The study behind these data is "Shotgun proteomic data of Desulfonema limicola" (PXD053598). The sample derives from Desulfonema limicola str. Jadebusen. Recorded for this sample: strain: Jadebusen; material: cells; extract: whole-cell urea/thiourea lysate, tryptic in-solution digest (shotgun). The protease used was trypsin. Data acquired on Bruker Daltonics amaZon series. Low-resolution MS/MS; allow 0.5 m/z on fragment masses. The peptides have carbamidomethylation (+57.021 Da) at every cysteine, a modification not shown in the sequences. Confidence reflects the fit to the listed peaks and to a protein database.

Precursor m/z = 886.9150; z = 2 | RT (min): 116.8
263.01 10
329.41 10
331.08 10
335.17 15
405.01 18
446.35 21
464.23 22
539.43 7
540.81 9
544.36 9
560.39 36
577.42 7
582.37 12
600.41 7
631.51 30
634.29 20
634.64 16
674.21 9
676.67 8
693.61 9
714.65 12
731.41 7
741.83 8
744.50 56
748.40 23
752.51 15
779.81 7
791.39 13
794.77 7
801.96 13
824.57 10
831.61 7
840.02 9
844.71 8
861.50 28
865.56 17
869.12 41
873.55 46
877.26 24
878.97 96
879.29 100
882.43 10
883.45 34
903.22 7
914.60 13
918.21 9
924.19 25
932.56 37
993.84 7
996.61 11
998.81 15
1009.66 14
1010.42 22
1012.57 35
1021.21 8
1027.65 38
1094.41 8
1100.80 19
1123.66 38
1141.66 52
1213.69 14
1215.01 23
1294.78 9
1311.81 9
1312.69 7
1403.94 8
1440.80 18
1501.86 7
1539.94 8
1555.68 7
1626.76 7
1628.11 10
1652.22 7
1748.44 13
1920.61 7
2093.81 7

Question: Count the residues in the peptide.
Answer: Peptide length = 16 residues.

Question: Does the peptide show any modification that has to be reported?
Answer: No reportable modification.

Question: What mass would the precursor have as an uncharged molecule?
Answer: The expression (m/z − 1.00728) × 2 evaluates to 1771.815 Da.

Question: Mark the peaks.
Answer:
| m/z | ion |
|---|---|
| 446.35 | y4+ |
| 544.36 | b5+ |
| 560.39 | y5+ |
| 631.51 | y6+ |
| 744.50 | y7+ |
| 801.96 | y14++ |
| 873.55 | y8+ |
| 882.43 | b8-H2O+ |
| 883.45 | b8-NH3+ |
| 1012.57 | b9-NH3+ |
| 1100.80 | y10+ |
| 1213.69 | b11+ |
| 1555.68 | b14+ |
| 1626.76 | b15+ |

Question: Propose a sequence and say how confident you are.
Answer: GIEDEENLEIANDLAK (99%)